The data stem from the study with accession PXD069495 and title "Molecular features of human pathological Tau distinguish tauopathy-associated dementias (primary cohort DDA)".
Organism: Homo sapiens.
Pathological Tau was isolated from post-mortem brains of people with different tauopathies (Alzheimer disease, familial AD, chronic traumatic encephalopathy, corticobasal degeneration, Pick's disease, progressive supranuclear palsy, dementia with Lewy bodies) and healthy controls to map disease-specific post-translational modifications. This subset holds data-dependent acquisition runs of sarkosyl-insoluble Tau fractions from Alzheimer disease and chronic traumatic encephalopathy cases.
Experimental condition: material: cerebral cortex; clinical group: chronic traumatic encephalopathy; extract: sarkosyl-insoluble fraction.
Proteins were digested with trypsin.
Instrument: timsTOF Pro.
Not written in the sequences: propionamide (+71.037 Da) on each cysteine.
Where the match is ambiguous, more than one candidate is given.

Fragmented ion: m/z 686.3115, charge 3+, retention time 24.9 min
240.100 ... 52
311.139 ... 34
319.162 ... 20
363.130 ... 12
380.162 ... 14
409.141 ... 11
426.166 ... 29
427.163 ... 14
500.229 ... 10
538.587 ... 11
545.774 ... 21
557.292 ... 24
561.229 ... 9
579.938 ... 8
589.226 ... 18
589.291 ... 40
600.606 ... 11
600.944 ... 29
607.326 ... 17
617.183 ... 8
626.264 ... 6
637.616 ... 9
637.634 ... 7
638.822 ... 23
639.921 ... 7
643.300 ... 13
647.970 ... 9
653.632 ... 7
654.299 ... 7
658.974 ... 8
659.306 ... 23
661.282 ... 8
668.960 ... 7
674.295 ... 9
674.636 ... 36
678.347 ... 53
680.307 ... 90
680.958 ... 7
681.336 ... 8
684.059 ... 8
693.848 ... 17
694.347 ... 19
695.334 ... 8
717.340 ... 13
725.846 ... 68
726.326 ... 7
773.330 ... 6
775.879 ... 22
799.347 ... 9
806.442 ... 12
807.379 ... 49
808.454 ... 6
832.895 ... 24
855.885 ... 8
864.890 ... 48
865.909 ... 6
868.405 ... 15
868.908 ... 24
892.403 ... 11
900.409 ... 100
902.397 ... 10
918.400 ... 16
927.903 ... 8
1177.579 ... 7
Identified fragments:
319.162,y_3
678.347,y_6
806.442,y_7
545.774,y_9++
1177.579,y_10
589.291,y_10++
638.822,y_11++
725.846,y_12++
807.379,y_13++
864.890,y_14++
900.409,y_15++
600.606,y_15+++
557.292,y_10-CH4SO++
693.848,y_12-CH4SO++
832.895,y_14-CH4SO++
855.885,y_14-H2O++
868.405,y_15-CH4SO++
240.100,b_2-H2O
311.139,b_3-H2O
426.166,b_4-H2O
589.226,b_5-H2O
918.400,b_15-H2O++
680.307,precursor-H2O+++
500.229,int. SHM(ox)K
694.347,y_12-CH4SO++ 13C
868.908,y_15-CH4SO++ 13C
Possible peptides:
1. EQADYCVSHM(ox)KPYVDGK | 0.99
Mods: oxidation on M10; Elemental formula: C88H133N23O30S2; Monoisotopic mass: 2055.9030 Da; Error: +4.7 ppm; Explained intensity: 67%; Bonds covered: 10 of 16; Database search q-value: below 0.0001; Protein match: Spectrin alpha chain, non-erythrocytic 1 (SPTAN1, Q13813); Residues: 2436-2452; Taxon: Homo sapiens; Measured neutral mass: 2055.913 Da; Order taken from the database: E1-Q2, H9-M10, P12-V14, D15-K17